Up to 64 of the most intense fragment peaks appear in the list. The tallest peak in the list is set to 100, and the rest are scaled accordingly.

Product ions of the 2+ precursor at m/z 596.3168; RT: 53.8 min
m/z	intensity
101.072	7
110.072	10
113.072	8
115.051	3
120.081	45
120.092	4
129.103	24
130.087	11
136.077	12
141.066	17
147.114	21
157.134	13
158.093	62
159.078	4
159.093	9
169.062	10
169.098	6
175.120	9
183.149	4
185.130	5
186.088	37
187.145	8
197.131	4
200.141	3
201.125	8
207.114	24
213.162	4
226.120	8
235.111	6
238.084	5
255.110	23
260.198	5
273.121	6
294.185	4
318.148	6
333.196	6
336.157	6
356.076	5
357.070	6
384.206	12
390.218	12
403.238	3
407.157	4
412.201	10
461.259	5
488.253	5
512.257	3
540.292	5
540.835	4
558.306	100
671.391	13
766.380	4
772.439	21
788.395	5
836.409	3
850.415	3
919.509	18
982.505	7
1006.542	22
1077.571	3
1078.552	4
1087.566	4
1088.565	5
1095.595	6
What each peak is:
y1 147.114
y2 333.196
y3 390.218
y5 558.306
y6 671.391
y7 772.439
y8 919.509
y9 1006.542
y10 1077.571
b2 186.088
b3 273.121
y1-H2O 129.103
y1-NH3 130.087
b2-NH3 169.062
b3-H2O 255.110
a2 158.093
int AS-H2O 141.066
int AS 159.078
int PA 169.098
int SF-CO 207.114
int PAG 226.120
int SF 235.111
int SFT-H2O 318.148
int SFT 336.157
int PAGW 412.201
imm. F 120.081
imm. W 159.093
What it could be: {"NASFTIPAGWK": 0.99}
PTMs: none
Elemental formula: C56H82N14O15
Calculated mass: 1190.6084 Da
Error: +8.9 ppm
From protein: Iron-sulfur clusters transporter ATM1, mitochondrial (ATM1, P40416)
Residues: 454-464
Organism: Saccharomyces cerevisiae
Residues the ladder does not order: P7-A8

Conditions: Sample: Saccharomyces cerevisiae. Experimental condition: material: mitochondria; genotype: fmp40 deletion; method: Orbitrap Exploris 480, DDA positive mode. Digestion enzyme: trypsin. Peptide fragmentation: HCD.